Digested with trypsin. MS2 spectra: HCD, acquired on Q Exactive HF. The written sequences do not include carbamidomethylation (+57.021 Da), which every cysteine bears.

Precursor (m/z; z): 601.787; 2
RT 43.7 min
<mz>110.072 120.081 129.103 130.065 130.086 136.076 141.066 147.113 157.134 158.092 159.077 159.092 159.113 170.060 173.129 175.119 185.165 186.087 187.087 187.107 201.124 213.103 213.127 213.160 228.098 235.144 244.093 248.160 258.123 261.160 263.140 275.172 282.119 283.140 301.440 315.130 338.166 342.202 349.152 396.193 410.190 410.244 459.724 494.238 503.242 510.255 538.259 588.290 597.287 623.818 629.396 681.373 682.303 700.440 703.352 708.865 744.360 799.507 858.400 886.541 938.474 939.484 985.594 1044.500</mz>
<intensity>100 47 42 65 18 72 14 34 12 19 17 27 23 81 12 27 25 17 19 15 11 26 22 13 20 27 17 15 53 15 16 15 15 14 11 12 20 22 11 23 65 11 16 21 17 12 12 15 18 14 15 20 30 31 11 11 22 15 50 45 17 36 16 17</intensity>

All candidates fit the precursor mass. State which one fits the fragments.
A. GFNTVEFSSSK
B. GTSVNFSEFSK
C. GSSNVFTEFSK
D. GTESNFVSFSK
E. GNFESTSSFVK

Chosen: B (GTSVNFSEFSK). Matched ions (b and y): 1 for A, 7 for B, 2 for C, 3 for D and 1 for E.

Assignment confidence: very high
Peak annotations: 120.081 = imm. F | 129.103 = y1-H2O | 130.086 = y1-NH3 | 141.066 = b2-H2O | 147.113 = y1 | 159.077 = b2 | 228.098 = b3-H2O | 510.255 = y4 | 597.287 = y5 | 744.360 = y6 | 858.400 = y7 | 1044.500 = y9